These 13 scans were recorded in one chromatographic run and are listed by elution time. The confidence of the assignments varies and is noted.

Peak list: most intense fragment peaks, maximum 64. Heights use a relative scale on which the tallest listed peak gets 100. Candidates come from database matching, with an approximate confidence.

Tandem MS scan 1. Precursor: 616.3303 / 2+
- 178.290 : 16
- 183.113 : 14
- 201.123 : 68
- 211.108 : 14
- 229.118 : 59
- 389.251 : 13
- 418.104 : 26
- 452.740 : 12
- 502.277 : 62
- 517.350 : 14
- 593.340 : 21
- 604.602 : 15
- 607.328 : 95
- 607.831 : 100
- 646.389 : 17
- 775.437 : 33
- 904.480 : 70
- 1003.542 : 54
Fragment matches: 201.123 = a2, 211.108 = b2-H2O, 229.118 = b2, 389.251 = y2, 452.740 = y6++, 502.277 = y7++, 517.350 = y3, 607.328 = p-H2O++, 607.831 = p-H2O++ iso1, 646.389 = y4, 775.437 = y5, 904.480 = y6, 1003.542 = y7
Peptide call: EVVEEEKK[GG]K
Estimated confidence: 0.85
Competing matches: EVVEEEKKK[GG] - 0.05
Modified residues: a diglycine remnant of ubiquitin on K8; Calculated monoisotopic mass: 1230.6456 Da

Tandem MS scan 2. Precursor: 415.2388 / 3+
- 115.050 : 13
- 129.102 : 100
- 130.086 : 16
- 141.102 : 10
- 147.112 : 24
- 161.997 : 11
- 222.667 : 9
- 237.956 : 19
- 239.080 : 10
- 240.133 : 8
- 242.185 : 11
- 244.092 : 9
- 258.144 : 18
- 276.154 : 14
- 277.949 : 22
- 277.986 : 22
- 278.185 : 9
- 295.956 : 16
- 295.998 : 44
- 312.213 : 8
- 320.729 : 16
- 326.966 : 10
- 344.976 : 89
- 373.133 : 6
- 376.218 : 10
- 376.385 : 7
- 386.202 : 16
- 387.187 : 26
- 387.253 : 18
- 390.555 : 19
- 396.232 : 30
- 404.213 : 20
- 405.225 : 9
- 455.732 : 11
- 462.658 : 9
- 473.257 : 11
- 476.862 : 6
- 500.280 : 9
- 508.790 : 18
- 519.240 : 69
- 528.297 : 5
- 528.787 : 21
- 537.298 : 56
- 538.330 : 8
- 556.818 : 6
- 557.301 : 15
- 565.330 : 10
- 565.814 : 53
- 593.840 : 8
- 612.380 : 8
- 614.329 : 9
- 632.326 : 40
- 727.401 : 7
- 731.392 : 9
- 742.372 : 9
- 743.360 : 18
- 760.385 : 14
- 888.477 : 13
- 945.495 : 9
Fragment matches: 129.102 = y1-H2O, 130.086 = y1-NH3, 147.112 = y1, 258.144 = y2-H2O, 276.154 = y2, 373.133 = internal DQE, 386.202 = y3-H2O, 387.187 = y3-NH3, 404.213 = y3, 519.240 = y4, 557.301 = y8-NH3++, 565.814 = y8++, 612.380 = b4, 632.326 = y5, 742.372 = y6-H2O, 743.360 = y6-NH3, 760.385 = y6, 888.477 = y7
Peptide call: IK[GG]KQIDQEK
Estimated confidence: 0.80
Competing matches: IKK[GG]QIDQEK - 0.15

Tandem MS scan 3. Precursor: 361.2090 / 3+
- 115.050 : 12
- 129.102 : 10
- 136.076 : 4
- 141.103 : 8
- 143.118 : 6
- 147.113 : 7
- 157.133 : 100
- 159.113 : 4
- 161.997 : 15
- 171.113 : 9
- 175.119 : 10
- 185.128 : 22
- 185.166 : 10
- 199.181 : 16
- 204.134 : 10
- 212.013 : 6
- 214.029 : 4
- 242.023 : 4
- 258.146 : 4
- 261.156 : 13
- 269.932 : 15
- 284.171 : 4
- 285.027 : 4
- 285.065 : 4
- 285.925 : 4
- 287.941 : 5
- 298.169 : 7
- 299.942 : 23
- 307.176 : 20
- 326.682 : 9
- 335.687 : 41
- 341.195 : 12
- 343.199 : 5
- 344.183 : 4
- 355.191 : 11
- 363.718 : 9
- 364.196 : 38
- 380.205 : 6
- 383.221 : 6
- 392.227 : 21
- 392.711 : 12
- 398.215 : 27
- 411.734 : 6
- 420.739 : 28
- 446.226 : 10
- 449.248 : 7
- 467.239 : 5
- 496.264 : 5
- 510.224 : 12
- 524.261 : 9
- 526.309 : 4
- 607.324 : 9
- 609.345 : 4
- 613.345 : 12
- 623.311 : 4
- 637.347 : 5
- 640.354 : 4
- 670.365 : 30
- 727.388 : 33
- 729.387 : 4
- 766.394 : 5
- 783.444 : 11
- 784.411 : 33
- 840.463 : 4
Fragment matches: no ion series assigned
Peptide call: not identified

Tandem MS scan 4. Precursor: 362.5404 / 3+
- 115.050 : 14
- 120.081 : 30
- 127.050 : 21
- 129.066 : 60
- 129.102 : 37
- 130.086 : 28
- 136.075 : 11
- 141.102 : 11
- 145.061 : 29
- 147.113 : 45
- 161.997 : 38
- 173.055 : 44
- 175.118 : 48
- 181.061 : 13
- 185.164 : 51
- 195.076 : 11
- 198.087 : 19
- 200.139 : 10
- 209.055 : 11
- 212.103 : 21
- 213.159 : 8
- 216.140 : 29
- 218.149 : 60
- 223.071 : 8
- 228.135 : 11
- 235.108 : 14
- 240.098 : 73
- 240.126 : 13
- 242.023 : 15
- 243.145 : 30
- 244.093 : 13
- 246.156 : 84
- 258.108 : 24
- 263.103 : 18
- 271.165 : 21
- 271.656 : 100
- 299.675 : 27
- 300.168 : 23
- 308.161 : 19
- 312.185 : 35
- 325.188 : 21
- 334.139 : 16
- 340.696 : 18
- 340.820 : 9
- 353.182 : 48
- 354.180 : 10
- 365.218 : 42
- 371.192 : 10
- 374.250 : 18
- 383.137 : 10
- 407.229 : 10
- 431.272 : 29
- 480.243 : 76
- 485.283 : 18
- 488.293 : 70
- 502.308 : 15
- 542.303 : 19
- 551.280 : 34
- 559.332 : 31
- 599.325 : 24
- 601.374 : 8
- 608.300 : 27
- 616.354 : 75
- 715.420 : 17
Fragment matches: 175.118 = y1, 240.098 = b2-H2O, 246.156 = y2, 258.108 = b2, 300.168 = y4-NH3++, 353.182 = b3-H2O, 371.192 = b3, 488.293 = y3, 599.325 = y4-NH3, 616.354 = y4, 715.420 = y5
Peptide call: EQLVQK[GG]AR
Estimated confidence: 0.95
Modified residues: a diglycine remnant of ubiquitin on K6; Calculated monoisotopic mass: 1084.5989 Da

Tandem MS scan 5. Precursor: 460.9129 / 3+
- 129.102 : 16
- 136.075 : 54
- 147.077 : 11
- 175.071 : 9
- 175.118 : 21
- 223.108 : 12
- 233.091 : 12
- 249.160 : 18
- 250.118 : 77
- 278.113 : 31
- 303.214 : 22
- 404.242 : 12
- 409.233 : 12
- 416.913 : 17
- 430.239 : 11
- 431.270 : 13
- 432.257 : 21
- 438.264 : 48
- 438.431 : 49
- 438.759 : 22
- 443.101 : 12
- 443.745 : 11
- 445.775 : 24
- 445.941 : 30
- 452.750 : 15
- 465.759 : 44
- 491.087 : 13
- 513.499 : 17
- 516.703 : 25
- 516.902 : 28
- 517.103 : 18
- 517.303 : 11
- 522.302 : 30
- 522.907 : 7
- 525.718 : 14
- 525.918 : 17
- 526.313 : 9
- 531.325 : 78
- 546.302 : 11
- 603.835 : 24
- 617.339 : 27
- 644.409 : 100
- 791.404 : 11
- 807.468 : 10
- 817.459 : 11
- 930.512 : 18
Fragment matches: 147.077 = a2, 175.071 = b2, 175.118 = y1, 303.214 = y2, 409.233 = y7++, 603.835 = y9++, 817.459 = y7
Peptide call: SSFK[GG]ADKEAKR
Estimated confidence: 0.20
Competing matches: SSFKADKEAK[GG]R - 0.05

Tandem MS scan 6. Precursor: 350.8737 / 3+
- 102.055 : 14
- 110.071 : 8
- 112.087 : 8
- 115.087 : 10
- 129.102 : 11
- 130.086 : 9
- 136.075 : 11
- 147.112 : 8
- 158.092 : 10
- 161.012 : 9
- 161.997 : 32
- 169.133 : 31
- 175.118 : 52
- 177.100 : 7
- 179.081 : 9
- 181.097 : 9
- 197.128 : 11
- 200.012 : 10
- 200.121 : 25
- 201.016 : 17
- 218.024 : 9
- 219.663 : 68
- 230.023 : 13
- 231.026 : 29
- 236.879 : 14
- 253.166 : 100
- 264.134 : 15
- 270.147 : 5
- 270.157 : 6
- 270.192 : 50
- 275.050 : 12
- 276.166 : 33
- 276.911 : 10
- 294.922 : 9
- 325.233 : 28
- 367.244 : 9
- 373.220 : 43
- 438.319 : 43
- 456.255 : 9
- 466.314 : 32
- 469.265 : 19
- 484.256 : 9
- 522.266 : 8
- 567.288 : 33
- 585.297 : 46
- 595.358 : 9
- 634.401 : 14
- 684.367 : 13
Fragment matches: no ion series assigned
Peptide call: unidentified

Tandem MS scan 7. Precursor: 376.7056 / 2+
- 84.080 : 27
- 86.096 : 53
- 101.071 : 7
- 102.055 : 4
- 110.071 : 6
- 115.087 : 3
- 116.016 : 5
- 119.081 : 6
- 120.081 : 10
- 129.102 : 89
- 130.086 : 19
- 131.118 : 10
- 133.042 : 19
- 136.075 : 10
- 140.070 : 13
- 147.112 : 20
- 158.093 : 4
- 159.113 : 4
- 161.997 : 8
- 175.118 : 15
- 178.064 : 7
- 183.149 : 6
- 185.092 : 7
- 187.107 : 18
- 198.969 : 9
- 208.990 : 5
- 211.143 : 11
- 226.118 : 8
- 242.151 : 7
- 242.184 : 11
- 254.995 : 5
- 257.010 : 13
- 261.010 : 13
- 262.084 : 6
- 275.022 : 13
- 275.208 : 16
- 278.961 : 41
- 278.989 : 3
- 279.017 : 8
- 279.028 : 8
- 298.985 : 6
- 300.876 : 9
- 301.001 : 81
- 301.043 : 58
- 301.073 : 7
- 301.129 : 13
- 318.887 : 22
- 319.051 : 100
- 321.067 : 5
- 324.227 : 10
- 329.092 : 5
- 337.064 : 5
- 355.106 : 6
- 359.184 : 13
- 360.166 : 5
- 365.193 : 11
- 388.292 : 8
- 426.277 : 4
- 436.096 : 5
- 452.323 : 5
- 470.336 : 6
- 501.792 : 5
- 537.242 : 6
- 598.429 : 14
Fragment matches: no ion series assigned
Peptide call: unassigned

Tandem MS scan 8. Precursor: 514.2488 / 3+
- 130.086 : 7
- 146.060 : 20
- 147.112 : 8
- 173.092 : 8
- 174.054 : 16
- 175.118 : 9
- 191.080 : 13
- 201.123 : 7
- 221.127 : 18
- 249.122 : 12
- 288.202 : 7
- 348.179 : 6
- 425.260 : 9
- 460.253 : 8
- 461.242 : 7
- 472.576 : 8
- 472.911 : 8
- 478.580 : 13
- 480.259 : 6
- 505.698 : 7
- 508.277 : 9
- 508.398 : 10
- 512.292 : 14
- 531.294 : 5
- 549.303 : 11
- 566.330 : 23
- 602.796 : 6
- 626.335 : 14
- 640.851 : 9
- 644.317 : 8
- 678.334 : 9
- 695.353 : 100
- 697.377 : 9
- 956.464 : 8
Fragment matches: no ion series assigned
Peptide call: none found

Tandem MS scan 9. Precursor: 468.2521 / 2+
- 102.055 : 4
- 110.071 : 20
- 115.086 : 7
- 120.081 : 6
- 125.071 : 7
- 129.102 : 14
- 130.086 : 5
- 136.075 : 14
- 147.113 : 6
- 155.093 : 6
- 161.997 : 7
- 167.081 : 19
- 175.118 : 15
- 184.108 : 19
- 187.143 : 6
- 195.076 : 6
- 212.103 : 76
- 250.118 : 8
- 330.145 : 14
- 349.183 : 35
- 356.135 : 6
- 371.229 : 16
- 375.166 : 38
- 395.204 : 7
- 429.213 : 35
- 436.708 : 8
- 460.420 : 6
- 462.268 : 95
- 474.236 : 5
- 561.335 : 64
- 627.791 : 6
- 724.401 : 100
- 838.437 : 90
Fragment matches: no ion series assigned
Peptide call: none found

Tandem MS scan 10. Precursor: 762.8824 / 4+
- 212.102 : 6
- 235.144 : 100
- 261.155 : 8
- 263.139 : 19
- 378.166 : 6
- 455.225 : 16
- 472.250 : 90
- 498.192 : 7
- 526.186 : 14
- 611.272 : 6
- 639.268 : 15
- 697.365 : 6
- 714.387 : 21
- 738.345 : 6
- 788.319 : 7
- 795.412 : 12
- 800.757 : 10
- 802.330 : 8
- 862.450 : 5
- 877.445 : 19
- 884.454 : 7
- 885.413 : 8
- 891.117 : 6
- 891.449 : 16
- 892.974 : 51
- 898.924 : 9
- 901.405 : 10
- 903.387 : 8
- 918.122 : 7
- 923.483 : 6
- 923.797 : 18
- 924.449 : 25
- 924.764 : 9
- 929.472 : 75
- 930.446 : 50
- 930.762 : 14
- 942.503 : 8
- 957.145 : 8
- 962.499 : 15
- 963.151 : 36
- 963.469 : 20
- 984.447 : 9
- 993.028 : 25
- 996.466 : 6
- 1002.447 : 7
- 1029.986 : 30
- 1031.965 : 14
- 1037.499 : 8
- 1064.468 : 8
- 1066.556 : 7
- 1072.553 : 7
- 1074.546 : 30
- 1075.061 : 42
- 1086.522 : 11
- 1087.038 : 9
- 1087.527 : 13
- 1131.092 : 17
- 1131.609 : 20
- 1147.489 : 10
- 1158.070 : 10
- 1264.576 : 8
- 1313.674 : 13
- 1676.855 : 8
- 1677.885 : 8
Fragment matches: 212.102 = internal PN, 235.144 = a2, 261.155 = y2, 263.139 = b2, 378.166 = b3, 455.225 = y4-NH3, 472.250 = y4, 697.365 = y5-NH3, 714.387 = y5, 788.319 = b7, 877.445 = y6, 884.454 = y14-NH3++, 891.117 = y22+++, 891.449 = y22+++ iso1, 892.974 = y14++, 901.405 = b8, 929.472 = y23+++, 942.503 = y15++, 962.499 = y24+++, 993.028 = y16++, 1029.986 = b18++, 1064.468 = b9, 1074.546 = y17++, 1086.522 = b19++, 1131.092 = y18++, 1147.489 = b10-H2O, 1264.576 = b11
Peptide call: YVDSEGHLYTVPIREQGNIYK[GG]PNNK
Estimated confidence: 0.99
Modified residues: a diglycine remnant of ubiquitin on K21; Calculated monoisotopic mass: 3047.5101 Da

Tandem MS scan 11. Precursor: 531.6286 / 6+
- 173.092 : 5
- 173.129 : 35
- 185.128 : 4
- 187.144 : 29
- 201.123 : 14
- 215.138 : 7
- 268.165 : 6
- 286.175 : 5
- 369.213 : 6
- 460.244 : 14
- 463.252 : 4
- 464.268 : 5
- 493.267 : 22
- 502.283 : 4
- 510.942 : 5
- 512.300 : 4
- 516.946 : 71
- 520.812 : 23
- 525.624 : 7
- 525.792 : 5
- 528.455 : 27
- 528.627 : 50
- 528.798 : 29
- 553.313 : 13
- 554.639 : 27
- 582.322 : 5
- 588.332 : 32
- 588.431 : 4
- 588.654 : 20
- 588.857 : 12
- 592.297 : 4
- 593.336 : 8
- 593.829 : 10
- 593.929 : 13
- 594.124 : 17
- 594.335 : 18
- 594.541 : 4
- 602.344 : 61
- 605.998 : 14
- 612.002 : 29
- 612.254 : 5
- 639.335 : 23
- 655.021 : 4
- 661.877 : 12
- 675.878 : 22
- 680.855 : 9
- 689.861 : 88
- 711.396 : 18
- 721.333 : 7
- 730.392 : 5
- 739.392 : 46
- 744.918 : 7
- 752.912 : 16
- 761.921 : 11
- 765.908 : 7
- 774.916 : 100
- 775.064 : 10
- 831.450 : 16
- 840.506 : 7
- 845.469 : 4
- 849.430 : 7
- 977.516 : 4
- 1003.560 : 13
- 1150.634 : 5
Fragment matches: no ion series assigned
Peptide call: no reliable match

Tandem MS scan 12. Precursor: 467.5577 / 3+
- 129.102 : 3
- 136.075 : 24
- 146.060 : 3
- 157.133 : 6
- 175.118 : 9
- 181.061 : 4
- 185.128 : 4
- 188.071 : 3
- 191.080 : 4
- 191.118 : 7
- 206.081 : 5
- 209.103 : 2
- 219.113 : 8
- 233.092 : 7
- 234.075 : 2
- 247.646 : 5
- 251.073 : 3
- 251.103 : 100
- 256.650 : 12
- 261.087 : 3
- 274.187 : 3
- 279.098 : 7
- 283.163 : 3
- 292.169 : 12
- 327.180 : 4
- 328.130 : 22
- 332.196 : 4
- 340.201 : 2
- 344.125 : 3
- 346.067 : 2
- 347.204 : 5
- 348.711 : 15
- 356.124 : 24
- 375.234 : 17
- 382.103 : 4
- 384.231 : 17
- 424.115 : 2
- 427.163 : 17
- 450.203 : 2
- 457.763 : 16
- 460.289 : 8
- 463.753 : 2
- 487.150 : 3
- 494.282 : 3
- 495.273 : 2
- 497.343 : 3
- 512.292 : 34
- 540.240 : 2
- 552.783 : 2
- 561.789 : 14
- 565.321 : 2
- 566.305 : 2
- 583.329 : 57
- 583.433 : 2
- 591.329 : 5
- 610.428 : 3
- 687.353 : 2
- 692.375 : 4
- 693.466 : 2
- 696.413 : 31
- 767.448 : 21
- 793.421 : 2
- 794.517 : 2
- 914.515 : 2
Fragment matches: no ion series assigned
Peptide call: unidentified

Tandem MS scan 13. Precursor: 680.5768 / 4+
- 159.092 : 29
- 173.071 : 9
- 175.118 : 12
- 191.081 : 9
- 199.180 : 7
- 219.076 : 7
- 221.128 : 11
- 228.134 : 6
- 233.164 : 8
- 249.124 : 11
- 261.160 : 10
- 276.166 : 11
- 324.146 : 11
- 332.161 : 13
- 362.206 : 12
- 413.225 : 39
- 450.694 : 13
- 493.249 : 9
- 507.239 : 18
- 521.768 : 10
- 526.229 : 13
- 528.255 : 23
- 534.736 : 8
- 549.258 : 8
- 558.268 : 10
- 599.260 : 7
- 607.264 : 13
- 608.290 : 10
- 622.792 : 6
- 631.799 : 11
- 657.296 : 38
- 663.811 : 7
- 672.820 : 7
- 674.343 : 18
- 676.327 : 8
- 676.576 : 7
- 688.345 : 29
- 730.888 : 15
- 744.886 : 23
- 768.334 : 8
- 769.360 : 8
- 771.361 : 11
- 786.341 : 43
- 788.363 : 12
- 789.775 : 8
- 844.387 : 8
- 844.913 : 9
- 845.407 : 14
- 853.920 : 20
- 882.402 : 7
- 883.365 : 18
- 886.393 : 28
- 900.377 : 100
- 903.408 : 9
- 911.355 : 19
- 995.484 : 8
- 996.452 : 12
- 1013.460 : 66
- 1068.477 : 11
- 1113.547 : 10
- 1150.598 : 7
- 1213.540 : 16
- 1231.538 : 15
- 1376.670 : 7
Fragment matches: 228.134 = b2, 233.164 = internal FL-CO, 261.160 = internal FL, 450.694 = y7++, 507.239 = y8++, 657.296 = y5, 676.327 = p-NH3++++, 676.576 = p-NH3++++ iso1, 688.345 = b16+++, 768.334 = y6-H2O, 786.341 = y6, 844.913 = b13-H2O++, 845.407 = b13-NH3++, 853.920 = b13++, 883.365 = y7-NH3, 900.377 = y7, 996.452 = y8-NH3, 1013.460 = y8, 1213.540 = b19++
Peptide call: LNFLESK[GG]FSLHEM[Oxidation]LNEM[Oxidation]SEFK
Estimated confidence: 0.90
Modified residues: a diglycine remnant of ubiquitin on K7, oxidation on M13 and oxidation on M17; Calculated monoisotopic mass: 2718.2669 Da

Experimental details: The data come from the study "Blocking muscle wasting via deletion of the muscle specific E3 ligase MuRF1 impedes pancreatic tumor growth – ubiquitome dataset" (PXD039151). Sampled organism(s): Mus musculus. The study asks whether the muscle-specific E3 ubiquitin ligase MuRF1 is required for muscle wasting caused by pancreatic cancer. Wild-type and MuRF1 knockout mice received orthotopic KPC pancreatic tumor cells or saline (sham), and tibialis anterior muscles were collected over tumor progression. This dataset covers the ubiquitinome, measured on pooled muscle samples per group. Tibialis anterior muscles pooled per group (3-6 mice), proteins extracted and trypsin digested, diGly (K-ε-GG) peptides enriched with the PTMScan Ubiquitin Remnant Motif kit, LC-MS/MS on Orbitrap Fusion Lumos. Experimental condition: material: tibialis anterior muscle (pooled); extract: diGly (K-ε-GG) ubiquitin remnant peptide enrichment. For digestion, trypsin was used. MS instrument: Orbitrap Fusion Lumos | fragmentation: HCD.